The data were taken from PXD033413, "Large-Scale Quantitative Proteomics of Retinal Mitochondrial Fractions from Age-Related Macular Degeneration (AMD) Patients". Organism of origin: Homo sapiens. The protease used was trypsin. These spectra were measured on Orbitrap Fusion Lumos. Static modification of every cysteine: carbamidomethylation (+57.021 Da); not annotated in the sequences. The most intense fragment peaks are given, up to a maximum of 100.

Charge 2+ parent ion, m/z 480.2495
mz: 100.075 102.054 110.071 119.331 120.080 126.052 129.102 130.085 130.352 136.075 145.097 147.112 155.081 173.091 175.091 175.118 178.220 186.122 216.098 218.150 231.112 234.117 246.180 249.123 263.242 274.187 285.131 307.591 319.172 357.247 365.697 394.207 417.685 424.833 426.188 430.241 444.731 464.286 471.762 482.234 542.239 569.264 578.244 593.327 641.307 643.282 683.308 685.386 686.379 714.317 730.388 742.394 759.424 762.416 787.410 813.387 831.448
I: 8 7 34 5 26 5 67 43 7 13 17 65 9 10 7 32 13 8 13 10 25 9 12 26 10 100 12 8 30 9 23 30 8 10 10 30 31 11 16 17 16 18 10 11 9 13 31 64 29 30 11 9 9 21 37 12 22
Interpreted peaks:
| m/z | ion |
|---|---|
| 147.112 | y1 |
| 246.180 | y2 |
| 464.286 | y4 |
| 593.327 | y5 |
| 730.388 | y6 |
| 365.697 | y6++ |
| 787.410 | y7 |
| 394.207 | y7++ |
| 444.731 | y8++ |
| 173.091 | b2 |
| 643.282 | b6 |
| 714.317 | b7 |
| 813.387 | b8 |
| 129.102 | y1-H2O |
| 130.085 | y1-NH3 |
| 155.081 | b2-H2O |
| 145.097 | a2 |
| 102.054 | E immonium |
| 110.071 | H immonium |
| 120.080 | F immonium |
Interpretation: ATGHEFAVK
Certainty: 0.99
Competing matches: -
Precursor error: -2.9 ppm | Matched intensity: 42% | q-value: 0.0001 | Observed mass: 958.484 Da